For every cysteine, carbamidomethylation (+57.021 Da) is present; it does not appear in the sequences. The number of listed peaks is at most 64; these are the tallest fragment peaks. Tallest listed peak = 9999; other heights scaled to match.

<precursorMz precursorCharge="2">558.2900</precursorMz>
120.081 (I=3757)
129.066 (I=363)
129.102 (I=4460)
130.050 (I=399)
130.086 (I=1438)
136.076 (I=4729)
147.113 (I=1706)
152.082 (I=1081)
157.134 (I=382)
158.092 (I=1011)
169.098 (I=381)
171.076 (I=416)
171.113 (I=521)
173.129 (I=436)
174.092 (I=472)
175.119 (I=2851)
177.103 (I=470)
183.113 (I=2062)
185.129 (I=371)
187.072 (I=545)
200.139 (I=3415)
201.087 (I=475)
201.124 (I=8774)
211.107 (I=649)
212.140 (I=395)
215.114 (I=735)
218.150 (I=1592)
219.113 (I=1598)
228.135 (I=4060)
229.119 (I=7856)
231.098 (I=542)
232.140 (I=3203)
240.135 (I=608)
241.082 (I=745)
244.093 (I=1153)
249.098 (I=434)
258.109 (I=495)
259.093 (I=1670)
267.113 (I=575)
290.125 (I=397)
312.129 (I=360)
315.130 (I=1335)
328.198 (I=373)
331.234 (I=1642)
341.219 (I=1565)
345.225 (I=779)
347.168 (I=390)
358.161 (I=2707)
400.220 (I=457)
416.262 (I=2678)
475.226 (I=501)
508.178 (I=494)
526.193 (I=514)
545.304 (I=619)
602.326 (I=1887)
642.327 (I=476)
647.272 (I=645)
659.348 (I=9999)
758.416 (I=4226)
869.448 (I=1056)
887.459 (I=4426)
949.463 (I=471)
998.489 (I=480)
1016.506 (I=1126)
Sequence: VEEVGGEALGR (confidence 0.99)
Mods: none; Calculated mass: 1114.5619 Da; Precursor mass error: +3.2 ppm; Explained intensity: 60%; Bond coverage: 10 of 10; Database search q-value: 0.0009; Precursor neutral mass: 1114.565 Da; Cleavage: one end was not made by the enzyme; Residues the ladder does not order: none
Peaks accounted for:
* 157.13 = AL-CO internal
* 158.09 = y1-NH3
* 171.11 = LG internal
* 175.12 = y1
* 185.13 = AL internal
* 187.07 = GE internal
* 201.09 = EA internal
* 201.12 = a2
* 211.11 = b2-H2O
* 215.11 = y2-NH3
* 229.12 = b2
* 231.10 = EE-CO internal
* 232.14 = y2
* 241.08 = EE-H2O internal
* 244.09 = GGE internal
* 258.11 = GEA internal
* 259.09 = EE internal
* 315.13 = GGEA internal
* 328.20 = y3-NH3
* 345.23 = y3
* 358.16 = b3
* 416.26 = y4
* 545.30 = y5
* 602.33 = y6
* 642.33 = y7-NH3
* 659.35 = y7
* 758.42 = y8
* 869.45 = y9-H2O
* 887.46 = y9
* 998.49 = y10-H2O
* 1016.51 = y10

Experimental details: The enzyme used for digestion was trypsin. The fragmentation method was HCD, and the measurements were made on Q Exactive.